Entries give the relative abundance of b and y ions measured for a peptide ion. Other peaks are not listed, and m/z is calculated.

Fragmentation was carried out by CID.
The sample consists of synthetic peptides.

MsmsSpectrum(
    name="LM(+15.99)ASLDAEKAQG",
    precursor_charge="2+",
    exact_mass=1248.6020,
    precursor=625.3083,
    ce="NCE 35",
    m_z=[204.098, 261.127, 275.135, 302.158, 332.164, 403.230, 419.196, 459.730, 488.244, 495.249, 523.763, 532.273, 568.766, 587.792, 603.310, 647.307, 718.337, 831.421, 847.387, 918.453, 975.482, 989.490, 1046.519],
    ab=[4, 17, 3, 1, 9, 16, 24, 4, 4, 3, 17, 80, 10, 100, 35, 13, 52, 21, 18, 26, 14, 63, 27],
    ann=["y2", "b2", "y3", "y6²⁺", "b3", "y4", "b4", "y9²⁺", "b9²⁺", "y10²⁺", "b10²⁺", "y5", "y11²⁺", "b11²⁺", "y6", "b6", "y7", "y8", "b8", "y9", "b9", "y10", "b10"]
)

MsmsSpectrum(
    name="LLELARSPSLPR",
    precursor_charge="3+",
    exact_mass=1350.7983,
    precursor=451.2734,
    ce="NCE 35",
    m_z=[227.175, 285.174, 348.724, 356.218, 406.741, 440.766, 442.259, 469.302, 498.801, 563.322, 569.341, 619.864],
    ab=[13, 1, 1, 4, 2, 2, 8, 2, 11, 100, 1, 8],
    ann=["b2", "y5²⁺", "b6²⁺", "b3", "y7²⁺", "b8²⁺", "y8²⁺", "b4", "y9²⁺", "y10²⁺", "y5", "y11²⁺"]
)

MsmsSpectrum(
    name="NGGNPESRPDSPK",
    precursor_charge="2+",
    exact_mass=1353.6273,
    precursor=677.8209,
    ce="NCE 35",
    m_z=[229.093, 244.166, 331.198, 343.136, 440.189, 446.225, 506.757, 543.277, 556.242, 563.778, 569.231, 592.289, 620.799, 656.263, 699.378, 786.410, 812.365, 915.453, 1012.506, 1024.444, 1111.476, 1126.549, 1240.592],
    ab=[5, 6, 48, 7, 2, 2, 13, 9, 1, 5, 6, 10, 22, 2, 3, 21, 13, 4, 39, 100, 10, 2, 1],
    ann=["b3", "y2", "y3", "b4", "b5", "y4", "y9²⁺", "y5", "b11²⁺", "y10²⁺", "b6", "y11²⁺", "y12²⁺", "b7", "y6", "y7", "b8", "y8", "y9", "b10", "b11", "y10", "y12"]
)

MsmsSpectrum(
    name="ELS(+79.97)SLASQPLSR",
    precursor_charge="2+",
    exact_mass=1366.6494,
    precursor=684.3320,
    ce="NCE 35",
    m_z=[243.134, 262.151, 375.235, 410.132, 436.253, 472.288, 479.769, 497.164, 563.269, 600.346, 610.248, 619.811, 687.378, 758.416, 768.318, 871.500, 896.376, 958.532, 1106.513, 1125.530, 1193.545],
    ab=[1, 6, 2, 1, 1, 100, 2, 2, 7, 28, 5, 4, 3, 43, 1, 5, 9, 3, 1, 2, 1],
    ann=["b2", "y2", "y3", "b3", "y8²⁺", "y4", "y9²⁺", "b4", "y10²⁺", "y5", "b5", "y11²⁺", "y6", "y7", "b7", "y8", "b8", "y9", "b10", "y10", "b11"]
)

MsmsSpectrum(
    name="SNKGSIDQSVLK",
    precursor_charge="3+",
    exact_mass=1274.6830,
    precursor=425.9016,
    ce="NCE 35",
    m_z=[130.602, 147.113, 180.136, 202.082, 223.652, 237.619, 260.197, 287.682, 294.161, 330.177, 345.195, 351.674, 359.265, 387.199, 401.737, 415.704, 445.253, 446.297, 459.220, 474.231, 508.754, 537.811, 565.296, 574.356, 587.315, 594.833, 689.383, 702.342, 802.467, 830.400, 1016.501],
    ab=[8, 27, 2, 1, 6, 11, 23, 20, 29, 31, 72, 100, 28, 21, 31, 41, 9, 72, 17, 79, 16, 16, 47, 67, 54, 4, 75, 14, 6, 2, 2],
    ann=["y2²⁺", "y1", "y3²⁺", "b2", "y4²⁺", "b5²⁺", "y2", "y5²⁺", "b6²⁺", "b3", "y6²⁺", "b7²⁺", "y3", "b4", "y7²⁺", "b8²⁺", "y8²⁺", "y4", "b9²⁺", "b5", "b10²⁺", "y10²⁺", "b11²⁺", "y5", "b6", "y11²⁺", "y6", "b7", "y7", "b8", "b10"]
)

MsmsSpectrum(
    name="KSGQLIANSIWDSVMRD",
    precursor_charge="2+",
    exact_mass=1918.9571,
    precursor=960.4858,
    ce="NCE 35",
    m_z=[290.146, 401.214, 421.186, 450.251, 506.793, 511.242, 514.298, 520.255, 554.758, 599.833, 607.287, 611.780, 627.382, 647.298, 657.346, 698.420, 700.862, 703.840, 722.314, 750.396, 760.382, 812.462, 815.917, 824.412, 852.922, 893.967, 896.438, 899.495, 908.393, 1012.579, 1021.477, 1108.509, 1198.658, 1222.552, 1293.589, 1313.685, 1400.717, 1406.673, 1499.785, 1519.757, 1630.826, 1647.816, 1704.837, 1791.869],
    ab=[2, 2, 8, 1, 2, 1, 8, 5, 7, 8, 78, 3, 21, 2, 2, 18, 2, 2, 19, 3, 3, 12, 4, 7, 2, 43, 10, 7, 46, 13, 16, 32, 9, 42, 100, 47, 2, 42, 4, 14, 3, 2, 7, 8],
    ann=["y2", "b4", "y3", "b9²⁺", "b10²⁺", "y8²⁺", "b5", "y4", "y9²⁺", "b11²⁺", "y5", "y10²⁺", "b6", "y11²⁺", "b12²⁺", "b7", "b13²⁺", "y12²⁺", "y6", "b14²⁺", "y13²⁺", "b8", "b15²⁺", "y14²⁺", "y15²⁺", "b16²⁺", "y16²⁺", "b9", "y7", "b10", "y8", "y9", "b11", "y10", "y11", "b12", "b13", "y12", "b14", "y13", "b15", "y14", "y15", "y16"]
)

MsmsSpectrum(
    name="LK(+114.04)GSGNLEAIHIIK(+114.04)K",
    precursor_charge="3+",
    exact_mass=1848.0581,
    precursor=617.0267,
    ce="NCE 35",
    m_z=[356.229, 376.742, 389.251, 413.251, 433.285, 457.241, 468.803, 492.759, 502.335, 533.324, 589.866, 671.347, 674.373, 675.399, 718.915, 730.915, 747.425, 752.478, 784.431, 851.984, 865.562, 868.494, 913.474, 936.599, 984.511, 1065.641, 1097.595, 1347.738],
    ab=[6, 7, 6, 1, 2, 1, 4, 2, 8, 2, 3, 2, 6, 5, 4, 3, 100, 10, 2, 4, 2, 3, 2, 3, 3, 2, 3, 1],
    ann=["b2", "y5²⁺", "y2", "b3", "y6²⁺", "b8²⁺", "y7²⁺", "b9²⁺", "y3", "y8²⁺", "y9²⁺", "b6", "b12²⁺", "y11²⁺", "y12²⁺", "b13²⁺", "y13²⁺", "y5", "b7", "b14²⁺", "y6", "y14²⁺", "b8", "y7", "b9", "y8", "b10", "b12"]
)

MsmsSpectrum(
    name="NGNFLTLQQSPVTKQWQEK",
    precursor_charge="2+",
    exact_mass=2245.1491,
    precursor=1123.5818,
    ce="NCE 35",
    m_z=[404.214, 433.183, 546.267, 572.311, 590.293, 615.828, 647.315, 679.857, 718.352, 743.886, 760.399, 764.910, 800.428, 828.939, 846.447, 850.952, 888.457, 907.494, 921.979, 947.495, 981.028, 1016.516, 1038.050, 1046.563, 1050.529, 1066.560, 1103.548, 1143.616, 1200.601, 1230.648, 1299.669, 1358.706, 1400.717, 1486.765, 1528.812, 1599.849, 1656.870, 1700.897, 1813.981, 1842.950, 1961.049, 1971.008],
    ab=[8, 11, 6, 5, 37, 2, 6, 2, 30, 11, 13, 1, 14, 7, 31, 32, 11, 29, 6, 56, 43, 22, 32, 7, 31, 35, 19, 95, 3, 100, 12, 30, 4, 39, 10, 33, 19, 33, 6, 11, 2, 4],
    ann=["y3", "b4", "b5", "y9²⁺", "y4", "y10²⁺", "b6", "y11²⁺", "y5", "y12²⁺", "b7", "b14²⁺", "y13²⁺", "b15²⁺", "y6", "y14²⁺", "b8", "y15²⁺", "b16²⁺", "y7", "y16²⁺", "b9", "y17²⁺", "y8", "b18²⁺", "y18²⁺", "b10", "y9", "b11", "y10", "b12", "y11", "b13", "y12", "b14", "y13", "b15", "y14", "y15", "b16", "y16", "b17"]
)

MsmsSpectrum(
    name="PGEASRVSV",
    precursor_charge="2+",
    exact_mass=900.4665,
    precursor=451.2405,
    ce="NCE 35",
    m_z=[155.081, 205.118, 284.124, 299.651, 304.187, 349.185, 355.161, 374.203, 392.701, 402.714, 442.193, 460.288, 547.320, 598.294, 618.357, 697.363, 747.400, 784.395, 804.421],
    ab=[20, 12, 27, 13, 2, 17, 18, 3, 50, 12, 100, 8, 43, 9, 56, 15, 41, 7, 66],
    ann=["b2", "y2", "b3", "b6²⁺", "y3", "b7²⁺", "b4", "y7²⁺", "b8²⁺", "y8²⁺", "b5", "y4", "y5", "b6", "y6", "b7", "y7", "b8", "y8"]
)

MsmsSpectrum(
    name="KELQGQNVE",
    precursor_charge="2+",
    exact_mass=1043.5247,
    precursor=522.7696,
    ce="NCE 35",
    m_z=[148.060, 247.129, 258.145, 342.687, 361.172, 371.229, 399.709, 449.243, 489.230, 499.287, 546.252, 556.309, 674.310, 684.367, 787.394, 798.410, 897.479],
    ab=[3, 7, 2, 2, 10, 22, 18, 100, 2, 30, 19, 3, 13, 19, 4, 16, 54],
    ann=["y1", "y2", "b2", "b6²⁺", "y3", "b3", "b7²⁺", "b8²⁺", "y4", "b4", "y5", "b5", "y6", "b6", "y7", "b7", "b8"]
)